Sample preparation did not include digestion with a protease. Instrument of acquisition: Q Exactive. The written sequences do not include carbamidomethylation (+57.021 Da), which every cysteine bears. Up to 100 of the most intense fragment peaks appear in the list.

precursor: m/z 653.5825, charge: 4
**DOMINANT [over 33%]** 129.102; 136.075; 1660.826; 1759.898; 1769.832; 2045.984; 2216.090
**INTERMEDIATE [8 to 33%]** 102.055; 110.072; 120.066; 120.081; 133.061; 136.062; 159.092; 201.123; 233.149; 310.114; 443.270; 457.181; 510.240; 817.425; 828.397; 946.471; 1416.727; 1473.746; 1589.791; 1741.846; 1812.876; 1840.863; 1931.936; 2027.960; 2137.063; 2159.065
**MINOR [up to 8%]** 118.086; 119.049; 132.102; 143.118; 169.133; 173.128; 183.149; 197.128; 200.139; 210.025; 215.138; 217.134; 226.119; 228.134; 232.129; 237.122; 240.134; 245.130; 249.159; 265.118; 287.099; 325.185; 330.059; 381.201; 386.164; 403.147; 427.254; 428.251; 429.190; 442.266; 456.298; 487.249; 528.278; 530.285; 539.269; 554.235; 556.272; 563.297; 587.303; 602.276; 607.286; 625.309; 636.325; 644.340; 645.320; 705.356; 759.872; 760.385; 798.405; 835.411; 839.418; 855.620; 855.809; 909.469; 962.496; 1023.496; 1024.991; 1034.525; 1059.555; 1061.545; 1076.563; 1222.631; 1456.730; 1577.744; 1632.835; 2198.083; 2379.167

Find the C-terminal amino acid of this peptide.
Threonine, T.

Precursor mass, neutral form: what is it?
Neutral mass: 2610.301 Da; formula: (m/z − 1.00728) × 4.

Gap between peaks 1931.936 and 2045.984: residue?
The observed gap, 114.048, agrees with the residue mass of asparagine (N), 114.043.

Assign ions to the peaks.
- 120.066: y1 +T
- 233.149: y2 +I
- 381.201: b3 +SHR
- 510.240: b4 +E
- 607.286: b5 +P
- 817.425: b7 +PL
- 946.471: b8 +E
- 1059.555: b9 +L
- 530.285: b9²⁺
- 759.872: b13²⁺
- 1589.791: b14 +A
- 1660.826: b15 +A
- 1759.898: b16 +V
- 587.303: b16³⁺
- 1931.936: b18 +GD
- 2045.984: b19 +N
- 1023.496: b19²⁺
- 2159.065: b20 +I
- 2216.090: b21 +G
- 2379.167: b22 +Y
- 102.055: y1-H2O
- 215.138: y2-H2O
- 2027.960: b19-H2O
- 2198.083: b21-H2O
- 1632.835: a15
- 200.139: int. NI-CO
- 228.134: int. NI
- 287.099: int. GDN
- 386.164: int. VGDN
- 403.147: int. DTDA
- 110.072: imm H
- 136.075: imm Y

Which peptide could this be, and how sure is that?
  SHREPPLELKDTDAAVGDNIGYIT, 99%

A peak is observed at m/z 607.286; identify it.
The annotation at m/z 607.286 is b5, which stands for the first 5 residues (SHREP), charge 1+.